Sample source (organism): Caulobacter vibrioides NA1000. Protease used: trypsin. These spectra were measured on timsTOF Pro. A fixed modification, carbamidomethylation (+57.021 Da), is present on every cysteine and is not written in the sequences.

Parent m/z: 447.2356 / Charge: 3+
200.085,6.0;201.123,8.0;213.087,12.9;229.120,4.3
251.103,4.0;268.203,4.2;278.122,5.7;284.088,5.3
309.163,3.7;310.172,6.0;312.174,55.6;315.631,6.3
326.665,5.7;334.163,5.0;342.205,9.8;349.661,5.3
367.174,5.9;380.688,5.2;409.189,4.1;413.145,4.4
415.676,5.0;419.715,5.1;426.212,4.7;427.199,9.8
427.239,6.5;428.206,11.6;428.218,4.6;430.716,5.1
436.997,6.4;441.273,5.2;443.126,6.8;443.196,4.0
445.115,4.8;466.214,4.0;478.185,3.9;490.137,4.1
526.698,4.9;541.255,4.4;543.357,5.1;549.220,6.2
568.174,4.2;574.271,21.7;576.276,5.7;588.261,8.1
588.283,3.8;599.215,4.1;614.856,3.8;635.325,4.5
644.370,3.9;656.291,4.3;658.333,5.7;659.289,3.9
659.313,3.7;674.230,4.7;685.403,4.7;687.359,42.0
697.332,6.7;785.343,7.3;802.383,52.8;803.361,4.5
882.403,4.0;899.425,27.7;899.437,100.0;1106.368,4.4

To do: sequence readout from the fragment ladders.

The uncharged mass of the precursor at m/z 447.2356 (3+) is 1338.685 Da.

y ions: C-terminus first, starting mass water plus a proton (19.018):
y2 312.174: +293.156 = maybe H + R; order not shown
y3 427.199: +115.025 = D
y4 574.271: +147.072 = F
y5 687.359: +113.088 = L/I
y6 802.383: +115.024 = D
y7 899.437: +97.054 = P
Last y ion to whole peptide (MH+): 440.26 = an open gap

Reading from the N-terminal end, the b series starts at a proton (1.007):
b2 229.120: +228.113 = maybe D + L/I, or E + V, or M + P; order not shown
b3 342.205: +113.085 = L/I
b4 441.273: +99.068 = V

These steps get as far as [gap 228.113]LVPDLFD[gap 293.156], leaving the gaps open. L is written for L/I.

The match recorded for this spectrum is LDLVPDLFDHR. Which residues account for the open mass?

LD weighs 228.111, for the gap of 228.113.
HR weighs 293.160, for the gap of 293.156.
The peptide's calculated mass is 1338.693 Da.

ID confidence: confident
Annotation: y2 at 312.17; y3 at 427.20; y4 at 574.27; y5 at 687.36; y6 at 802.38; y7 at 899.44; b2 at 229.12; b3 at 342.21; b4 at 441.27; y3-H2O at 409.19; y6-NH3 at 785.34; y7-NH3 at 882.40; a2 at 201.12; PD internal at 213.09